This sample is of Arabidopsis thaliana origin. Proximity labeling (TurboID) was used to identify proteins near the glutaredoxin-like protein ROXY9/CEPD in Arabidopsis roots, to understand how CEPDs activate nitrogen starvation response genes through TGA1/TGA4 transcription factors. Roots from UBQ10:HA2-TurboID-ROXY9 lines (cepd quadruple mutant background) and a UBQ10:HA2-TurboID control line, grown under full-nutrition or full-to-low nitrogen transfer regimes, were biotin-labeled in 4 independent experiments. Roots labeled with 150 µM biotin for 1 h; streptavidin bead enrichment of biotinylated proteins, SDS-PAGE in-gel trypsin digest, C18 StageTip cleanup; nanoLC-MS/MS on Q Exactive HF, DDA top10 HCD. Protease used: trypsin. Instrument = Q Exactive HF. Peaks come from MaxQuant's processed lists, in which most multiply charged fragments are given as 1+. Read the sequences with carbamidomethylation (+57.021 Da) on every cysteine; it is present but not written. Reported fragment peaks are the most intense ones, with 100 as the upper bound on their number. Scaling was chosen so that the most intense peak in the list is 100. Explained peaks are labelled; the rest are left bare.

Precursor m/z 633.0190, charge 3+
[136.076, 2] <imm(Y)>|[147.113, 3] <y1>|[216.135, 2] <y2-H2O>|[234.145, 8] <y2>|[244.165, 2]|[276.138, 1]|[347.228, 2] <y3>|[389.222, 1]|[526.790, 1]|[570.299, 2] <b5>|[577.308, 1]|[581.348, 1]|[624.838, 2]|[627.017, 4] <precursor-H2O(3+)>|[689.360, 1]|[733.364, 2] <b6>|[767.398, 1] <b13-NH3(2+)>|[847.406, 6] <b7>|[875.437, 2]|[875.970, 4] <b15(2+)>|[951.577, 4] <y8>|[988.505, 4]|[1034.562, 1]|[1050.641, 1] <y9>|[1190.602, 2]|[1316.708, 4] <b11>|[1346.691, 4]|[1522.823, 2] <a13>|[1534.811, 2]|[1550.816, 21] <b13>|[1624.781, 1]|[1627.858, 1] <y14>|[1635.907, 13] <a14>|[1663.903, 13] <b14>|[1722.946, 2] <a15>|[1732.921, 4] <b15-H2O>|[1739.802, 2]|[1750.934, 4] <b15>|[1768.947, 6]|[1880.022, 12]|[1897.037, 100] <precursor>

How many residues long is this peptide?
16 residues.

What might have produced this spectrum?
IRDANYNVTLRPHISK
Estimated confidence: 0.99

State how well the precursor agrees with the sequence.
m/z (calc) = 633.0183; error = +1.2 ppm.

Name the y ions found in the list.
y1, y2, y3, y8, y9 and y14.

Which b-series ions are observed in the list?
b5, b6, b7, b11, b13, b14 and b15.